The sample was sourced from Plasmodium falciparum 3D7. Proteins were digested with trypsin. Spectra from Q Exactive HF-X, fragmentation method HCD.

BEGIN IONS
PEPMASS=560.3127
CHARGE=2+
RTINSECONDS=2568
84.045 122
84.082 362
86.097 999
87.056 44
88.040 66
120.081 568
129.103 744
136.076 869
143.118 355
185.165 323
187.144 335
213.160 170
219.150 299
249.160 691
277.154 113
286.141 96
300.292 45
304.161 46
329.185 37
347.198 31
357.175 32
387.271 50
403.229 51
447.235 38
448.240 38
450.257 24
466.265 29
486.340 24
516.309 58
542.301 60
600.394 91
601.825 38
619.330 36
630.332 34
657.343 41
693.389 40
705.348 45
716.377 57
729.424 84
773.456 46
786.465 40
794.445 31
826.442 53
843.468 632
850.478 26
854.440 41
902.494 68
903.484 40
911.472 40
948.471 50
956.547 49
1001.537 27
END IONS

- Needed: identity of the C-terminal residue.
  Residue: arginine (R).

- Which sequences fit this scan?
  YINENVIVR - almost certain

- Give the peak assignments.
  immonium E-H2O 84.05
immonium L/I 86.10
immonium N 87.06
immonium Y 136.08
VI-CO internal 185.17
VI internal 213.16
a2 249.16
b2 277.15
INE internal 357.18
y3 387.27
y4 486.34
y6 729.42
y7-NH3 826.44
y7 843.47
y8 956.55

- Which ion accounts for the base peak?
  For m/z 86.097, the assignment is immonium L/I: the immonium ion of leucine or isoleucine.

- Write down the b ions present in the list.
  b2.

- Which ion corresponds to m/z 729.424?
  m/z: 729.424 | Ion: y6 | Description: the last 6 residues (ENVIVR), charge 1+

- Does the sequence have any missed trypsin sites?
  No site was missed.